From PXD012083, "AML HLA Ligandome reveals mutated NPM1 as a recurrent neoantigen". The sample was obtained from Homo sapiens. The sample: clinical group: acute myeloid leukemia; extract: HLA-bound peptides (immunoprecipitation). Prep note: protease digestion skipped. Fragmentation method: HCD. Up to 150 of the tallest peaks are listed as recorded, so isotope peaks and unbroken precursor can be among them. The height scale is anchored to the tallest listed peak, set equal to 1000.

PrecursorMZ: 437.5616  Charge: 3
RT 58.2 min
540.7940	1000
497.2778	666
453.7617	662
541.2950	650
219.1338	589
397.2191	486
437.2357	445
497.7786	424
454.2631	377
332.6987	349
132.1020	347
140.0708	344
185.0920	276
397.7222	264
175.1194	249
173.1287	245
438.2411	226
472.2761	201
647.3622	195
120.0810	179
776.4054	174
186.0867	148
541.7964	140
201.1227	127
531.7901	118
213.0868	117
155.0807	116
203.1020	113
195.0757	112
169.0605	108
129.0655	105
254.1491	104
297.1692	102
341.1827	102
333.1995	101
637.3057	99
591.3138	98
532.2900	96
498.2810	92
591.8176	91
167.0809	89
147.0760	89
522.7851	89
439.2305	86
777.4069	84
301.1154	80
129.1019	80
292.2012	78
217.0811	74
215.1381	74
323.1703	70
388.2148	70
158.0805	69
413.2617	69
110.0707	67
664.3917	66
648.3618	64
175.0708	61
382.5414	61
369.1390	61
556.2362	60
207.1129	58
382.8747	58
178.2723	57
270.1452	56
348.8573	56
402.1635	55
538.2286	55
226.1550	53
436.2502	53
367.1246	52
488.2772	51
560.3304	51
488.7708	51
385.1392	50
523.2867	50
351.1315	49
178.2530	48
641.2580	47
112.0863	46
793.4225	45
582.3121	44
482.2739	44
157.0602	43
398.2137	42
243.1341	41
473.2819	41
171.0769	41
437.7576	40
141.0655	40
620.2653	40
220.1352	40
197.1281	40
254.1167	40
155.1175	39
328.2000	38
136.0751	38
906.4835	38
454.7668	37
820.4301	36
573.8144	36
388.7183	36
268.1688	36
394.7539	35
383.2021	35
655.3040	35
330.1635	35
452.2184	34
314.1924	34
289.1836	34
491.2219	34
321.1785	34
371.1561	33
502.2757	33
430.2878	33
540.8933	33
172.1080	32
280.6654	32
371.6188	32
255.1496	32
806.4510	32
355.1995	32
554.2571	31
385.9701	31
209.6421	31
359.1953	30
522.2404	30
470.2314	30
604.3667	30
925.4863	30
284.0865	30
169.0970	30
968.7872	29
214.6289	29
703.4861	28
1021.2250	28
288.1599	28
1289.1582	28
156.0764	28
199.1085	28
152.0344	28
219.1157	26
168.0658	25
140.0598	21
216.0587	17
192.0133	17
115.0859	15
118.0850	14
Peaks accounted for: y1 +R 175.1194; y3 +VR 430.2878; y4++ +F 289.1836; y5 +S 664.3917; y5++ 332.6987; y6++ +E 397.2191; y7++ +L 453.7617; y8++ +S 497.2778; y9++ +S 540.7940; y10++ +T 591.3138; y2-NH3 314.1924; y3-NH3 413.2617; y4-NH3 560.3304; y4-NH3++ 280.6654; y5-NH3 647.3622; y6-NH3 776.4054; y6-H2O++ 388.2148; y8-H2O++ 488.2772; y9-H2O++ 531.7901; y10-H2O++ 582.3121; b2-H2O 213.0868; a2 203.1020; int(SS-CO) 147.0760; int(SS-H2O) 157.0602; int(SL-CO) 173.1287; int(SS) 175.0708; int(SL) 201.1227; int(LE-CO) 215.1381; int(ES) 217.0811; int(LE) 243.1341; int(SLE) 330.1635; Imm-R-NH3 112.0863; Imm-F 120.0810; y5++ isotope 333.1995; y6-H2O++ isotope 388.7183; y6++ isotope 397.7222; y7++ isotope 454.2631; y7++ 2nd isotope 454.7668; y8++ isotope 497.7786; y8++ 2nd isotope 498.2810; y9-H2O++ isotope 532.2900; y9++ isotope 541.2950; y9++ 2nd isotope 541.7964; y10++ isotope 591.8176; y5-NH3 isotope 648.3618; y6-NH3 isotope 777.4069
Proposed peptide: ETSSLESFVRR
P(correct): 99%
Mods: none
Formula: C55H91N17O20
Calculated monoisotopic mass: 1309.6626 Da
Mass error: +0.3 ppm
Share of listed intensity explained: 54%
Bonds covered: 9 of 10
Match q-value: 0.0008
Protein: E3 ubiquitin-protein ligase HECTD1 (HECTD1, Q9ULT8)
Neutral mass: 1309.663 Da
Stretches of unproven order: V9-R10